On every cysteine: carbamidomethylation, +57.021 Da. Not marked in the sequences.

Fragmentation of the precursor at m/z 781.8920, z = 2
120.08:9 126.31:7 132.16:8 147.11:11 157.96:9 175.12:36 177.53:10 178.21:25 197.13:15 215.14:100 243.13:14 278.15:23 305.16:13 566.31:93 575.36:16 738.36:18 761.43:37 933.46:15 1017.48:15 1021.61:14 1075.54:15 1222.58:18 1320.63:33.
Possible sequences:
  EISDEDLWLAIMK, good, 90%
PTMs: none
Calculated monoisotopic mass: 1561.7698 Da
Precursor error: -0.2 ppm
Bond coverage: 5 of 12
Protein match: Probable low-specificity L-threonine aldolase 2 isoform X1 (LOC113492217, A0A7E5VAS6)
Species: Trichoplusia ni
Observed mass: 1561.769 Da
Order not fixed by the main ion series: E1-I2, S3-L7, L9-I11
Peak assignments: 215.14 -> a2, 761.43 -> y6, 1320.63 -> y11, 278.15 -> y2, 575.36 -> y5, 243.13 -> b2, 147.11 -> y1

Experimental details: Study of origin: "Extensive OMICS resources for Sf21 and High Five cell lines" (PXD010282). The study covers Spodoptera frugiperda and Trichoplusia ni. Experimental condition: strain: High Five; material: cells; extract: tryptic peptides, high pH reversed-phase prefractionated; method: MaxQuant Andromeda peak list, HCD FTMS. The peptides result from digestion with trypsin. The software merged each recognised isotope cluster into one peak at charge 1.